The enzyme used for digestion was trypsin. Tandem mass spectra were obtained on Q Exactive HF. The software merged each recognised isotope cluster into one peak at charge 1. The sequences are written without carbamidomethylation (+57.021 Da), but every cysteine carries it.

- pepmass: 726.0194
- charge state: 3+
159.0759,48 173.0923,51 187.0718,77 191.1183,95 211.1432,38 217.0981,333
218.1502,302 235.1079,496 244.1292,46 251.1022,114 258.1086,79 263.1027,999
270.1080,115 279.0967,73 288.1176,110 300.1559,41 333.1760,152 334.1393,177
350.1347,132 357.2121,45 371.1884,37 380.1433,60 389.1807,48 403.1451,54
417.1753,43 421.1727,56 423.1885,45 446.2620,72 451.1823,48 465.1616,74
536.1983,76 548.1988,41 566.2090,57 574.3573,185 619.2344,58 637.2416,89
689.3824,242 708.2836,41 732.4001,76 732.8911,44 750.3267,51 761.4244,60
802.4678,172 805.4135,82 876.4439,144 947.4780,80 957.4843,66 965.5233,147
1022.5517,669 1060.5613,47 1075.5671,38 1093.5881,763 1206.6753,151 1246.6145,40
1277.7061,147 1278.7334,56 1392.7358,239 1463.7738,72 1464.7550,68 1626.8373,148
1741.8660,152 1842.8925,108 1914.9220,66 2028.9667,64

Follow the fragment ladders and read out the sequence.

The precursor is at m/z 726.0194, its charge is 3+, and its neutral mass is 2175.036 Da.

Reading from the C-terminal end, the y series starts at water plus a proton (19.018):
y2 218.1502: +199.1324 = possibly A + K
y3 333.1760: +115.0258 = D
y4 446.2620: +113.0860 = L/I
y5 574.3573: +128.0953 = K
y6 689.3824: +115.0251 = D
y7 802.4678: +113.0854 = L/I
y8 965.5233: +163.0555 = Y
y9 1022.5517: +57.0284 = G
y10 1093.5881: +71.0364 = A
y11 1206.6753: +113.0872 = L/I
y12 1277.7061: +71.0308 = A
y13 1392.7358: +115.0297 = D
y14 1463.7738: +71.0380 = A
y15 1626.8373: +163.0635 = Y
y16 1741.8660: +115.0287 = D
y 2028.9667: +287.1007 = a stretch of undetermined residues
Whole peptide (MH+) minus the last y ion: 147.08 = F

Here is the b series, read from the N-terminus and starting from a proton (1.007):
b2 263.1027: +262.0954 = possibly D + F, or M + M
b3 334.1393: +71.0366 = A

Between the cleavages of b 263.1027 and y 2028.9667, by the precursor mass: 115.02 = D
Between the cleavages of b 334.1393 and y 1741.8660, by the precursor mass: 101.05 = T

Combined: FDATDYADALAGYLDKLD<gap 199.1324>. These steps give only the mass of each gap. Read L as L or I.

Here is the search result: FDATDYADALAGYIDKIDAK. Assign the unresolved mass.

199.1324 = AK (calculated 199.132)
Calculated mass 2175.037 Da; observed 2175.036 Da.

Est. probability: 99%
What each peak is:
159.0759 int(DA-CO)
173.0923 int(AT)
187.0718 int(DA)
218.1502 y2
235.1079 a2
244.1292 int(DK)
251.1022 int(DY-CO)
258.1086 int(ADA)
263.1027 b2
270.1080 int(DAT-H2O)
279.0967 int(DY)
288.1176 int(DAT)
300.1559 int(DAL)
333.1760 y3
334.1393 b3
350.1347 int(DYA)
357.2121 int(IDK)
380.1433 int(TDY)
403.1451 int(DATD)
417.1753 b4-H2O
421.1727 int(YADA)
446.2620 y4
451.1823 int(ATDY)
465.1616 int(DYAD)
574.3573 y5
689.3824 y6
802.4678 y7
805.4135 y15-NH3^2
957.4843 y18^2
965.5233 y8
1022.5517 y9
1093.5881 y10
1206.6753 y11
1277.7061 y12
1392.7358 y13
1463.7738 y14
1626.8373 y15
1741.8660 y16
2028.9667 y19